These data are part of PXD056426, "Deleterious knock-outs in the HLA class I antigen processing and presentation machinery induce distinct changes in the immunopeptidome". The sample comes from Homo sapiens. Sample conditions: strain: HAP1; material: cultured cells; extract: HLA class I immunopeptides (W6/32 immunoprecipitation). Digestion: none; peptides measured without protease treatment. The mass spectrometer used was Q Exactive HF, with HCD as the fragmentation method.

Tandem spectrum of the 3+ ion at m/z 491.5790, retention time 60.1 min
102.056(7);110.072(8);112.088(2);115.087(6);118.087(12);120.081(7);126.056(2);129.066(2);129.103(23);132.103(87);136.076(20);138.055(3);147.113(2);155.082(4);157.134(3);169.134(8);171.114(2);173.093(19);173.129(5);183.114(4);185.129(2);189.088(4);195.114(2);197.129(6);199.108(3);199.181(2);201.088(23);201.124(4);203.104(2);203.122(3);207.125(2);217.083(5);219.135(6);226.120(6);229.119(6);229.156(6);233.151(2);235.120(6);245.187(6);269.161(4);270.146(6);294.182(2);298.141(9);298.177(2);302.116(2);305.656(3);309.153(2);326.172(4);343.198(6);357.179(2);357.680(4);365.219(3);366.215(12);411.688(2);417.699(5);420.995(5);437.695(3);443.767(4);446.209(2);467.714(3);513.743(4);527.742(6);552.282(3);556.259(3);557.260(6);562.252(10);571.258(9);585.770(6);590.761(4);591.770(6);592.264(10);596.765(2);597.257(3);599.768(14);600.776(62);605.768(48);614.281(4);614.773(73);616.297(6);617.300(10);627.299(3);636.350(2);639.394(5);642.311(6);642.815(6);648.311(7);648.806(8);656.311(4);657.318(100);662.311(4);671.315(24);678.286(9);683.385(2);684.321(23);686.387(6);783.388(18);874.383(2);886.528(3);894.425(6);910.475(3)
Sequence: RENYDRGYSSLL, probability 99%
Modifications: none
Calculated mass: 1471.7056 Da
Precursor error: +6.5 ppm
Explained intensity: 34%
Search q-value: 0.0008
From protein: Probable ATP-dependent RNA helicase DDX5 (DDX5, P17844)
Location: 511-522
Protein's organism: Homo sapiens
Order not shown by the fragments: R1-Y4
Peaks accounted for:
mz,ion
132.10,y_1
245.19,y_2
910.48,y_8
678.29,b_5
417.70,b_6++
446.21,b_7++
527.74,b_8++
571.26,b_9++
614.77,b_10++
671.32,b_11++
874.38,b_7-NH3
437.70,b_7-NH3++
562.25,b_9-H2O++
605.77,b_10-H2O++
662.31,b_11-H2O++
102.06,E immonium
112.09,R-NH3 immonium
136.08,Y immonium